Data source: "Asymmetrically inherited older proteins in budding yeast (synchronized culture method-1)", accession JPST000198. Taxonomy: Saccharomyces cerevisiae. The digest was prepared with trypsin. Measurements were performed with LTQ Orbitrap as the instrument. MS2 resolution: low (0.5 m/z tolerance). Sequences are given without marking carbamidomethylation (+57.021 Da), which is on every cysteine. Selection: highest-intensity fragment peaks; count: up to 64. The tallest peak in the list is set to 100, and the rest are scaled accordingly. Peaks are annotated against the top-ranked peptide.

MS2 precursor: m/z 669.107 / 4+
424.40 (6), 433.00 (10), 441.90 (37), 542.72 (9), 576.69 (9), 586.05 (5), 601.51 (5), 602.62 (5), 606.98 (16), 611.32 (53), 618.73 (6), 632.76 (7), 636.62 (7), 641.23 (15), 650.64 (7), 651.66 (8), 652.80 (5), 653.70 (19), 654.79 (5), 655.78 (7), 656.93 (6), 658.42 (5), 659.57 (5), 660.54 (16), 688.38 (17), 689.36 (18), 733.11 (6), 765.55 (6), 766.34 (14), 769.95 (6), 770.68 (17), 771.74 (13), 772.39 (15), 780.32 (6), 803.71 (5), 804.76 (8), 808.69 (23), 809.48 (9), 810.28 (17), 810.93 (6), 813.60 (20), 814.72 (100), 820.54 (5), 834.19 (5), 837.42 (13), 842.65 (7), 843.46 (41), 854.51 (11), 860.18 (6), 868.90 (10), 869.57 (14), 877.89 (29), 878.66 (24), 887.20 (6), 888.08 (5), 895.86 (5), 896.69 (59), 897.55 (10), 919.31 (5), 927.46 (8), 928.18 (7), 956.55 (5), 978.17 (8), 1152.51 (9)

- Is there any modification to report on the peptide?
  Yes, this peptide has a heavy SILAC label on K3 and a heavy SILAC label on K23.

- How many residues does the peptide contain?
  It contains 23 residues.

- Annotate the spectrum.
  601.51: y5, 441.90: y8++ +GHS, 769.95: y13++, 813.60: y14++ +S, 542.72: y14+++, 877.89: y15++ +E, 927.46: y16++ +V, 978.17: y17++ +T, 820.54: b7, 896.69: b15++, 688.38: y6 or y12++

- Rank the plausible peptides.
  ILK[+6.0201]DDQTVESYHIQDGHSVHLVK[+6.0201]
Certainty: secure, 99%